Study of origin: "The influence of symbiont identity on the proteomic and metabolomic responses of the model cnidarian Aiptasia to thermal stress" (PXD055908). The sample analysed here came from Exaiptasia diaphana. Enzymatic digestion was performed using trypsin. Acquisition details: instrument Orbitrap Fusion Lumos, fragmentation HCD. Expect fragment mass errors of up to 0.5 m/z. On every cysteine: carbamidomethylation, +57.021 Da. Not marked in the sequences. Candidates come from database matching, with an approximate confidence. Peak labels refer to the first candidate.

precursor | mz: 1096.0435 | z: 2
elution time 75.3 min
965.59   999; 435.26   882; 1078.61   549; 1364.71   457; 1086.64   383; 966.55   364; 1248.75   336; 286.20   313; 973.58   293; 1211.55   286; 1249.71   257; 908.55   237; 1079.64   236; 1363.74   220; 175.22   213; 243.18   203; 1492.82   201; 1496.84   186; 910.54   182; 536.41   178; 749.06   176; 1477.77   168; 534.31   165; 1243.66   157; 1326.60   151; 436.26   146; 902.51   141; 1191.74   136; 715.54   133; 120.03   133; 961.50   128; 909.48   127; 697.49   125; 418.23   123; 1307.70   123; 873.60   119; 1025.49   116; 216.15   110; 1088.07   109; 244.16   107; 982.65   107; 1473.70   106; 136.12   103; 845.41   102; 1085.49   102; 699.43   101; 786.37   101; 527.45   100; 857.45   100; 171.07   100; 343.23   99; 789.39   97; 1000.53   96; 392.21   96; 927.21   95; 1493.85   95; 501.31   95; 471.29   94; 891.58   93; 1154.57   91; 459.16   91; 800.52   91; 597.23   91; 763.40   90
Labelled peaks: 175.22 [y1+]; 435.26 [y3+]; 534.31 [y4+]; 697.49 [y5+]; 908.55 [y7+]; 965.59 [y8+]; 1078.61 [y9+]; 1191.74 [y10+]; 1248.75 [y11+]; 1363.74 [y12+]; 1492.82 [y13+]; 171.07 [b2+]; 286.20 [b3+]; 699.43 [b7+]; 1000.53 [b10+]; 418.23 [y3-NH3+]; 891.58 [y7-NH3+]; 1477.77 [b15-NH3+]; 800.52 [a8+]; 1086.64 [precursor-H2O++]; 136.12 [immonium Y]; 436.26 [y3+ isotope]; 909.48 [y7+ isotope]; 966.55 [y8+ isotope]; 1079.64 [y9+ isotope]; 1249.71 [y11+ isotope]; 1493.85 [y13+ isotope]
ID: GLDLGGWEDGLLGPNYVPYR - 99%
Formula: C101H147N25O30
Monoisotopic mass: 2190.0746 Da
Error: -1.0 ppm
Matched intensity: 57%
Bonds covered: 13 of 19
Protein's organism: Exaiptasia diaphana
Observed mass: 2190.072 Da
Order taken from the database: G1-L2, L4-W7, P14-N15, P18-Y19